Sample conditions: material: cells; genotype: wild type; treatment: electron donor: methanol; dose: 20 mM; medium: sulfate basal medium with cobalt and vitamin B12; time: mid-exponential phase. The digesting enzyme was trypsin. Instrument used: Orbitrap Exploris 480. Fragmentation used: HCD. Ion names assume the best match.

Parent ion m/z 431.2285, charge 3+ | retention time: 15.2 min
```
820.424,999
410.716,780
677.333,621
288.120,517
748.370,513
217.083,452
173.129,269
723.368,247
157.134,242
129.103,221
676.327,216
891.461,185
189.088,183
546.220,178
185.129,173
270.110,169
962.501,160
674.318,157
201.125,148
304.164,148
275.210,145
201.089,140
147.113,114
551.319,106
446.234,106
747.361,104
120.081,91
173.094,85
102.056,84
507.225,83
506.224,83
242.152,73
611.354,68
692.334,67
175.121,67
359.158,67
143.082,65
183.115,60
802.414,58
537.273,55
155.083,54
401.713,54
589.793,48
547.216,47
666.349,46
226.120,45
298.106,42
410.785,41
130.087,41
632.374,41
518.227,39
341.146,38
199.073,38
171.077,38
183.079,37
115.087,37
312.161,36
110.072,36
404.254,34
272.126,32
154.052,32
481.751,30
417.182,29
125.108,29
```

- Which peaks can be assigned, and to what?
  102.056: immonium E
115.087: int(AA-CO)
120.081: immonium F
129.103: y1-H2O
130.087: y1-NH3
143.082: int(AA)
147.113: y1
155.083: int(PG)
173.094: int(EA-CO)
173.129: a2
183.079: int(EA-H2O)
183.115: b2-H2O
189.088: int(SE-CO)
199.073: int(SE-H2O)
201.089: int(EA)
201.125: b2
217.083: int(SE)
226.120: int(APG)
270.110: int(PGD)
272.126: int(EAA)
275.210: y2
288.120: int(SEA)
312.161: b3-H2O
341.146: int(APGD)
359.158: int(SEAA)
401.713: y7-H2O^2
404.254: y3
410.716: y7^2
417.182: int(PGDF)
446.234: y8^2
481.751: y9^2
537.273: y10-H2O^2
546.220: int(PGDFE)
551.319: y4
589.793: y11^2
666.349: y5
674.318: int(PGDFEK)
723.368: y6
802.414: y7-H2O
820.424: y7
891.461: y8
962.501: y9

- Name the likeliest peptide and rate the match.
  LSEAAPGDFEKK
ID confidence: 0.90

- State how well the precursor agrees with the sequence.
  With a calculated m/z of 431.2225, the error comes to +14.0 ppm.

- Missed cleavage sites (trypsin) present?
  The number of missed sites is 1: after K11.

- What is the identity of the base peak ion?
  That's y7 at m/z 820.424, in other words the last 7 residues (PGDFEKK), charge 1+.

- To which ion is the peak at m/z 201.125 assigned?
  Peak at m/z 201.125, assigned b2: the first 2 residues (LS), charge 1+.